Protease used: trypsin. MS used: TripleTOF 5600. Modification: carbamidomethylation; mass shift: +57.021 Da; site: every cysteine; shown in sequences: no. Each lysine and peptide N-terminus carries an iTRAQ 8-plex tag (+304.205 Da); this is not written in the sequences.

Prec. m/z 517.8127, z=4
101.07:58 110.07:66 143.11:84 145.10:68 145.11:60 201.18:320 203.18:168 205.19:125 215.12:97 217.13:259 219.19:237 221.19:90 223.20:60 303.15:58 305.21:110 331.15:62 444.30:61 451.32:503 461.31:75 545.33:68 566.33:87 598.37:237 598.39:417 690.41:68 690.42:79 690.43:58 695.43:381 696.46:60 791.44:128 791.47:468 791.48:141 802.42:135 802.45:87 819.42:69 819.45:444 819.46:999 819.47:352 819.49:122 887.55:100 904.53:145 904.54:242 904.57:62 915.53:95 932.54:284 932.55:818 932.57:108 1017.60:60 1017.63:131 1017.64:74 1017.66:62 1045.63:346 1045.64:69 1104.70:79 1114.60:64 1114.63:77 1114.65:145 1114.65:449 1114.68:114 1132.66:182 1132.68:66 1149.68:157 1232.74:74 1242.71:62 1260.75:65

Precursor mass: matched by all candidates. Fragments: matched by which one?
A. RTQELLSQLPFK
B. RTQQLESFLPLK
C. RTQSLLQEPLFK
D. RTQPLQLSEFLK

Answer A: RTQELLSQLPFK.

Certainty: very strong
Fragment ions: {"451.32": "y1", "598.39": "y2", "695.43": "y3", "461.31": "b1", "690.42": "b3", "819.46": "b4", "932.55": "b5", "1045.63": "b6", "1132.66": "b7", "1232.74": "y8-NH3", "545.33": "b2-NH3", "802.42": "b4-NH3", "915.53": "b5-NH3", "1114.65": "b7-H2O", "1242.71": "b8-H2O", "791.47": "a4", "1017.64": "a6", "101.07": "imm. Q", "305.21": "tag ion"}